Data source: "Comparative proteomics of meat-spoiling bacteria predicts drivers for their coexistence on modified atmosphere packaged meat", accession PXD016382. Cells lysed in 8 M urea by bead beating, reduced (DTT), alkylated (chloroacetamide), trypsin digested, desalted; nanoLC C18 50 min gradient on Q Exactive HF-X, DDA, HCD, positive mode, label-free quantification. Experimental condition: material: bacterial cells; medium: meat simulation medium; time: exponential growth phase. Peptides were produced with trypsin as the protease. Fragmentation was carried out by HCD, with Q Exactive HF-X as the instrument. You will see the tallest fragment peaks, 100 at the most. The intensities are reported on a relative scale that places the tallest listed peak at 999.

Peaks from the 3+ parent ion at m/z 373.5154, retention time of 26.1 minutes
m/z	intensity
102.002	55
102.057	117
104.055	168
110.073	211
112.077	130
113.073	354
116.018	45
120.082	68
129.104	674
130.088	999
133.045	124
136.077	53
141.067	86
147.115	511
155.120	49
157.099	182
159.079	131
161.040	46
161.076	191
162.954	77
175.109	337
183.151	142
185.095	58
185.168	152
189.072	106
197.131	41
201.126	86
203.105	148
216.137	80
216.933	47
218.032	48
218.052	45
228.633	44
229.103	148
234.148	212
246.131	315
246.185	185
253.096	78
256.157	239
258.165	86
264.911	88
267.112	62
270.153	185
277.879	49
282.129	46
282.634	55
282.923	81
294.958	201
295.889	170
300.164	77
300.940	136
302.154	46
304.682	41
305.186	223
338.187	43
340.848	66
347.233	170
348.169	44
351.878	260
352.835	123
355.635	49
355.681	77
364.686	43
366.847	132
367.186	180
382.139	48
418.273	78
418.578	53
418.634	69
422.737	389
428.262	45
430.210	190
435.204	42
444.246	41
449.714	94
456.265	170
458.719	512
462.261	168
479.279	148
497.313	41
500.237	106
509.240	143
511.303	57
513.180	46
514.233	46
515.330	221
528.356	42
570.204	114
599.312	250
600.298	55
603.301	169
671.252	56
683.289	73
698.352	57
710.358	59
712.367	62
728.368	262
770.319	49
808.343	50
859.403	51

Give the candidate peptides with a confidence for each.
1) TTGMEHDLSK (0.99)

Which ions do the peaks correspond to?
147.12 → y1
234.15 → y2
347.23 → y3
462.26 → y4
300.16 → y5++
728.37 → y6
364.69 → y6++
859.40 → y7
430.21 → y7++
458.72 → y8++
509.24 → y9++
203.11 → b2
129.10 → y1-H2O
130.09 → y1-NH3
216.14 → y2-H2O
444.25 → y4-H2O
710.36 → y6-H2O
355.68 → y6-H2O++
449.71 → y8-H2O++
500.24 → y9-H2O++
185.10 → b2-H2O
175.11 → a2
382.14 → int. EHD
513.18 → int. MEHD
102.06 → imm(E)
104.06 → imm(M)
110.07 → imm(H)
Probable second peptide in the scan: LREGM(ox)PIGTK (3+), giving y3 305.19, y4 418.27, b4 456.27, b5 603.30